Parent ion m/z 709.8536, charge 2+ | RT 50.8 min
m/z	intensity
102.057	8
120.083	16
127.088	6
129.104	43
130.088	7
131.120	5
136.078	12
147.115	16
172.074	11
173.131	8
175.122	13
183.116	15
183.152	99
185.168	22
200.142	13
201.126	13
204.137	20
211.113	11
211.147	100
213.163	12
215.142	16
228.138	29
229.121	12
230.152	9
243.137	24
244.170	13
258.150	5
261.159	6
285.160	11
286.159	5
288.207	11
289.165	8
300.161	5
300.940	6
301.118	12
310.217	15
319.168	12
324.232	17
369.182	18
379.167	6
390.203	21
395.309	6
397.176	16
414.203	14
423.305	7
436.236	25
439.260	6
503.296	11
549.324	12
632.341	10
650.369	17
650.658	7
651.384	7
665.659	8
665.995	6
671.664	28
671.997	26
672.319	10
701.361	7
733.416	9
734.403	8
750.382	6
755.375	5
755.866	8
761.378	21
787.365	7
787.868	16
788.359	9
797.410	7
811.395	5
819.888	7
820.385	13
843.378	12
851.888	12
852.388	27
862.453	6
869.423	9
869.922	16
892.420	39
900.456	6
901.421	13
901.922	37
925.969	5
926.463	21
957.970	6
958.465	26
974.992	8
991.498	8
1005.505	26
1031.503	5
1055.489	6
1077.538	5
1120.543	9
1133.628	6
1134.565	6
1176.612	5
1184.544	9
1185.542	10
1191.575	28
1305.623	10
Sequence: INGELMEEIADGK - 0.99
Modified residues: none
Molecular formula: C59H99N15O23S
Precursor error: +11.8 ppm
Explained intensity: 24%
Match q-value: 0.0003
Protein match: Tyrosine-protein phosphatase (RAK27_08220, A0AAW9JYR6)
Organism: Carnobacterium maltaromaticum
Order not fixed by the main ion series: E7-I9
Identified fragments:
| m/z | ion |
|---|---|
| 102.057 | imm(E) |
| 129.104 | y1-H2O |
| 130.088 | y1-NH3 |
| 147.115 | y1 |
| 200.142 | a2 |
| 204.137 | y2 |
| 211.113 | b2-NH3 |
| 228.138 | b2 |
| 285.160 | b3 |
| 319.168 | y3 |
| 390.203 | y4 |
| 397.176 | b4-NH3 |
| 414.203 | b4 |
| 761.378 | y7 |
| 892.420 | y8 |
| 1005.505 | y9 |
| 1191.575 | y11 |
| 1305.623 | y12 |
Likely interfering peptide: LPLVEC(cam)TKEEEM(ox)TIFNR, 3+, precursor 709.02. Ions: y1 175.122, b2 211.147, y2 289.165, b3 324.232, b4 423.305, y3 436.236, y4 549.324, y5 650.369, y6 797.410, y9 1184.544

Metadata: Recorded for this sample: material: bacterial cells; medium: meat simulation medium; time: exponential growth phase. Cleaved with trypsin. The measurements used Q Exactive HF-X as the mass spectrometer and HCD for fragmentation.